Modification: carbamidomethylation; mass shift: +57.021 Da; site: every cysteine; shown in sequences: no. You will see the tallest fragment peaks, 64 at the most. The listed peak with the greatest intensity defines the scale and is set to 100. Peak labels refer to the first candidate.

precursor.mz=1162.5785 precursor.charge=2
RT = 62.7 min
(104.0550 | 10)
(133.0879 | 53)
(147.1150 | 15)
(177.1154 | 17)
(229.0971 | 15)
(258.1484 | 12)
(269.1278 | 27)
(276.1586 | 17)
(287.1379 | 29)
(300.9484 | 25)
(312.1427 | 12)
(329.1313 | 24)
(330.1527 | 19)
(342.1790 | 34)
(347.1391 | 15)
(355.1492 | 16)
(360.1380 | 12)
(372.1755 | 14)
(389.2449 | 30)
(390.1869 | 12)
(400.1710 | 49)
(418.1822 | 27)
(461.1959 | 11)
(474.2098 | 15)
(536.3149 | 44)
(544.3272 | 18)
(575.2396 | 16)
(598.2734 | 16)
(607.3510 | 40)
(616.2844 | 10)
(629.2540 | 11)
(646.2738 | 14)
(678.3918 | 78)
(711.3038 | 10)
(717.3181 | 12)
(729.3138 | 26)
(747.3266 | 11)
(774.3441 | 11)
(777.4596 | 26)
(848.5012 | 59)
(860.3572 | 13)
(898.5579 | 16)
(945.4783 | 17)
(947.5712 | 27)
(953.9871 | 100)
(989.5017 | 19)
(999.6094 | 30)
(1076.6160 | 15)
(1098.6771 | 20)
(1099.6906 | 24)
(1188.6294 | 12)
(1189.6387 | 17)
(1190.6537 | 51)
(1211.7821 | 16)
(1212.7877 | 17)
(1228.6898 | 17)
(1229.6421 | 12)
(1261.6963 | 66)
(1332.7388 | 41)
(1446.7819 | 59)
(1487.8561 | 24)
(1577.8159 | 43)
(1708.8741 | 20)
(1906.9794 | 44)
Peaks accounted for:
147.1150	y1 +K
276.1586	y2 +E
389.2449	y3 +L
536.3149	y4 +F
607.3510	y5 +A
678.3918	y6 +A
777.4596	y7 +V
848.5012	y8 +A
947.5712	y9 +V
1076.6160	y10 +E
1190.6537	y11 +N
1261.6963	y12 +A
1332.7388	y13 +A
1446.7819	y14 +N
1577.8159	y15 +M
1708.8741	y16 +M
1906.9794	y18 +PT
953.9871	y18 2+
989.5017	y19 2+ +A
347.1391	b4
418.1822	b5 +A
616.2844	b7 +PT
747.3266	b8 +M
258.1484	y2-H2O
945.4783	y18-NH3 2+
329.1313	b4-H2O
400.1710	b5-H2O
598.2734	b7-H2O
729.3138	b8-H2O
860.3572	b9-H2O
390.1869	a5
287.1379	internal GGTA
312.1427	internal PTM-H2O
330.1527	internal PTM
461.1959	internal PTMM
575.2396	internal PTMMN
646.2738	internal PTMMNA
104.0550	immonium M
Candidates:
1. MGGTAPTMMNAANEVAVAAFLEK: very high
PTMs: none
Chemical formula: C99H162N26O32S3
Error: +17.8 ppm
Bond coverage: 18 of 22
Protein match: 1-deoxy-D-xylulose 5-phosphate reductoisomerase (dxr, A0AAW8R814)
Location: 314-336
Organism: Carnobacterium divergens
Residues the ladder does not order: M1-T4, P6-T7

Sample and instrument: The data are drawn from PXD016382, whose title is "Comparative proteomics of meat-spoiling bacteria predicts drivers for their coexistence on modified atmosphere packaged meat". Experimental condition: material: bacterial cells; medium: meat simulation medium; time: exponential growth phase. The proteins were cleaved with trypsin. Mass spectrometer: Q Exactive HF-X. Fragmentation method: HCD.